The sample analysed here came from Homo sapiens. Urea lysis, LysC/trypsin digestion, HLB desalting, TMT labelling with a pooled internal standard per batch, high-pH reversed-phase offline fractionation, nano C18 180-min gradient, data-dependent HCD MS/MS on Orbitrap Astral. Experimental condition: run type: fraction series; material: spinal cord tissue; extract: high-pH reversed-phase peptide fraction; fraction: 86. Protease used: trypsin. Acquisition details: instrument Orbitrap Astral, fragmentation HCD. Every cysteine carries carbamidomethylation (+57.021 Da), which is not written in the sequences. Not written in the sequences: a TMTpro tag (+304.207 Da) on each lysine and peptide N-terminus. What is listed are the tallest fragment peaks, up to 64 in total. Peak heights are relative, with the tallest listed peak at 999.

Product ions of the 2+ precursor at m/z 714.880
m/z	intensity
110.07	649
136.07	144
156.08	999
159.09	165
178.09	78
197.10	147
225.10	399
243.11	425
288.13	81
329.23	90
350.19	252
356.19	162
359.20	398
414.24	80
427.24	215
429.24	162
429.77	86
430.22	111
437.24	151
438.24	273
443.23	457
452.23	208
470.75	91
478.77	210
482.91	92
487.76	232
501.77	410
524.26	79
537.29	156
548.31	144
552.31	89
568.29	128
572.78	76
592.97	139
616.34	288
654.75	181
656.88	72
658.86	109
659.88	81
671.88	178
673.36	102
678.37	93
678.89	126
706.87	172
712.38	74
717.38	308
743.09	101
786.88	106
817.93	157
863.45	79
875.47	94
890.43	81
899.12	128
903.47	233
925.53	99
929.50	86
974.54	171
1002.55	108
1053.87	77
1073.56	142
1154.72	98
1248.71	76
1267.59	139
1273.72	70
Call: SSHTWVALSH (99%)
Mods: only the fixed ones; Formula: C58[13C]7H98N16[15N]2O18; Intensity explained: 50%; Protein: Sodium/potassium-transporting ATPase subunit alpha-3 (ATP1A3, P13637); Position in protein: 404-413; Neutral mass: 1427.745 Da; Order not shown by the fragments: S1-H3
Labelled peaks:
110.07	649	Imm-H
136.07	144	?
156.08	999	y1
159.09	165	Imm-W
178.09	78	?
197.10	147	?
225.10	399	y2-18
243.11	425	y2
288.13	81	?
329.23	90	?
350.19	252	?
356.19	162	y3
359.20	398	?
414.24	80	?
427.24	215	y4
429.24	162	?
429.77	86	?
430.22	111	?
437.24	151	?
438.24	273	?
443.23	457	b5-18^2+
452.23	208	b5^2+
470.75	91	?
478.77	210	?
482.91	92	?
487.76	232	?
501.77	410	b6^2+
524.26	79	HTWV internal
537.29	156	b7^2+
548.31	144	?
552.31	89	?
568.29	128	?
572.78	76	?
592.97	139	?
616.34	288	b3
654.75	181	?
656.88	72	?
658.86	109	?
659.88	81	?
671.88	178	?
673.36	102	?
678.37	93	?
678.89	126	?
706.87	172	?
712.38	74	y6
717.38	308	b4
743.09	101	?
786.88	106	?
817.93	157	?
863.45	79	?
875.47	94	a5
890.43	81	?
899.12	128	?
903.47	233	b5
925.53	99	?
929.50	86	?
974.54	171	a6
1002.55	108	b6
1053.87	77	?
1073.56	142	b7
1154.72	98	?
1248.71	76	?
1267.59	139	?
1273.72	70	?